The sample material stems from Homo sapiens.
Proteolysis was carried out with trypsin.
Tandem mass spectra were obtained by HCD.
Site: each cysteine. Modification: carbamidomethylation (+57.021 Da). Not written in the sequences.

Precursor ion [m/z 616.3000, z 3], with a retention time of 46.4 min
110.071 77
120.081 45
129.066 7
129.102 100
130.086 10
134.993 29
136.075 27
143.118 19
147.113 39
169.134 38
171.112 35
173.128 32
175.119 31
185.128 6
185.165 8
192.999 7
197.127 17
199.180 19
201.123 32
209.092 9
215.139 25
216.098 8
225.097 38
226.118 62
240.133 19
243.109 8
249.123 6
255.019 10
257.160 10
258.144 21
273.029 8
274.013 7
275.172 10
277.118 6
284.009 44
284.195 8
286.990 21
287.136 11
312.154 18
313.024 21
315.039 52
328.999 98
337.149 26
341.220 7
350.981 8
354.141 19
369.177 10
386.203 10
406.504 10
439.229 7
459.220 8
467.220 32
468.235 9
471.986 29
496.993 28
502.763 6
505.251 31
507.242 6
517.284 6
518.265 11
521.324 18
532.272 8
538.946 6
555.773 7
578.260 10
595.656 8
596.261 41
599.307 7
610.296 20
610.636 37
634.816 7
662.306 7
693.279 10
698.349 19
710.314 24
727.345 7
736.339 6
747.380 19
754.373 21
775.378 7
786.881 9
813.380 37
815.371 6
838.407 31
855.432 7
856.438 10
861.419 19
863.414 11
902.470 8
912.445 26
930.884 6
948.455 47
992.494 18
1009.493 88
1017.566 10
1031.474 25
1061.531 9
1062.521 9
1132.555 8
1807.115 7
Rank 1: HSELENKPVDFFEQK
Probability: 99%
Other possibilities: none found
Mods: none; Mass error: -6.3 ppm; Share of listed intensity explained: 42%; Bond coverage: 12 of 14; Protein's organism: Homo sapiens; Precursor neutral mass: 1845.878 Da; Stretches of unproven order: F11-E13
Fragment ions: [(129.102, "y1-H2O"), (1009.493, "y8"), (110.071, "imm. H"), (120.081, "imm. F"), (596.261, "b5"), (147.113, "y1"), (225.097, "b2"), (813.380, "y6"), (610.636, "precursor-NH3^3"), (467.220, "b4"), (838.407, "b7"), (505.251, "y8^2"), (912.445, "y7"), (710.314, "b6"), (258.144, "y2-NH3"), (610.296, "precursor-H2O^3"), (698.349, "y5"), (354.141, "b3"), (747.380, "y12^2"), (312.154, "internal PVD"), (130.086, "y1-NH3"), (578.260, "b5-H2O"), (275.172, "y2"), (257.160, "y2-H2O"), (693.279, "b6-NH3"), (386.203, "y3-H2O"), (468.235, "b8^2"), (786.881, "b13^2"), (459.220, "b8-H2O^2"), (439.229, "a4"), (855.432, "y14^2")]